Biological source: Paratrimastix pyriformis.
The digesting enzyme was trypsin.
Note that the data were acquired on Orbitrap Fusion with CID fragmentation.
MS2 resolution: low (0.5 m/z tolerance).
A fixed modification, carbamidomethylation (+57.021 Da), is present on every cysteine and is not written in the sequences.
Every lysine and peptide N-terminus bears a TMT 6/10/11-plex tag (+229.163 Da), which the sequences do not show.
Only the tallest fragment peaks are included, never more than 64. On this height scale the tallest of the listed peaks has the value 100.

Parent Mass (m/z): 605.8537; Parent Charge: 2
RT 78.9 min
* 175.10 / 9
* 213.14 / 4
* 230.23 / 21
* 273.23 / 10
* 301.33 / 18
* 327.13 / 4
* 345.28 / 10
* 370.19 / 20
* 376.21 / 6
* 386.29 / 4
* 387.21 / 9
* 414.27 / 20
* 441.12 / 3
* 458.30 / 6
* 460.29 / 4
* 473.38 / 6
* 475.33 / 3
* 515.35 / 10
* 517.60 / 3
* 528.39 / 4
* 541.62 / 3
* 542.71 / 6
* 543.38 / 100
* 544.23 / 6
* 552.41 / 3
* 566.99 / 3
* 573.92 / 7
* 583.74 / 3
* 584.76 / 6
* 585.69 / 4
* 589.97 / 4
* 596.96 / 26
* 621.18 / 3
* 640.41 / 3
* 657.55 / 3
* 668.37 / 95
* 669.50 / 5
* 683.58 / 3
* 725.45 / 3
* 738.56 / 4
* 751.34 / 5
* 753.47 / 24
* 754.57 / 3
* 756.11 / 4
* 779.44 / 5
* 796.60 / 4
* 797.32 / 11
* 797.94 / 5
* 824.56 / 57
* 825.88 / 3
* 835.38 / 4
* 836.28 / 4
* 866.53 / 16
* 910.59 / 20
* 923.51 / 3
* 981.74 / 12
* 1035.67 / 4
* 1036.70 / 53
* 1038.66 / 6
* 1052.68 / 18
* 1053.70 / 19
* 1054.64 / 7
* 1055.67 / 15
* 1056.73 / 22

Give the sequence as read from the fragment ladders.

Precursor (2+) at m/z 605.8537: neutral mass 1209.693 Da.

y fragments, read from the C-terminus, starting with one water and one proton (19.018):
y1 175.10: +156.08 = R
y3 387.21: +212.11 = perhaps D + P, or L/I + V (order unknown)
y4 458.30: +71.09 = A
y6 668.37: +210.07 = perhaps L/I + P (order unknown)
y7 797.32: +128.95 = E
y8 910.59: +113.27 = L/I
Between the last y ion and the whole peptide (MH+): 300.11 = A with the terminal +229.16

From a start of one proton (1.007), the b ions read from the N-terminal end:
b1 301.33: +300.32 = A with the terminal +229.16
b2 414.27: +112.94 = L/I
b3 543.38: +129.11 = E
b4 640.41: +97.03 = P
b5 753.47: +113.06 = L/I
b6 824.56: +71.09 = A
b8 1036.70: +212.14 = perhaps D + P, or L/I + V (order unknown)
Between the last b ion and the whole peptide (MH+ - H2O): 155.99 = R

These singly charged ions give only part of the sequence: ALEPLA[212.14]R. Any L could be I.

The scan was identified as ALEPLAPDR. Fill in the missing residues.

PD accounts for the 212.14 gap (calc. 212.080).
Calculated mass 1209.692 Da; observed 1209.693 Da.

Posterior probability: 0.99
Fragment annotation: 175.10 y1, 273.23 a1, 301.33 b1, 370.19 y3-17, 386.29 a2, 387.21 y3, 414.27 b2, 441.12 y4-17, 458.30 y4, 515.35 a3, 543.38 b3, 544.23 b3 isotope, 596.96 precursor-18^2, 640.41 b4, 668.37 y6, 669.50 y6 isotope, 725.45 a5, 753.47 b5, 754.57 b5 isotope, 779.44 y7-18, 797.32 y7, 824.56 b6, 910.59 y8, 1036.70 b8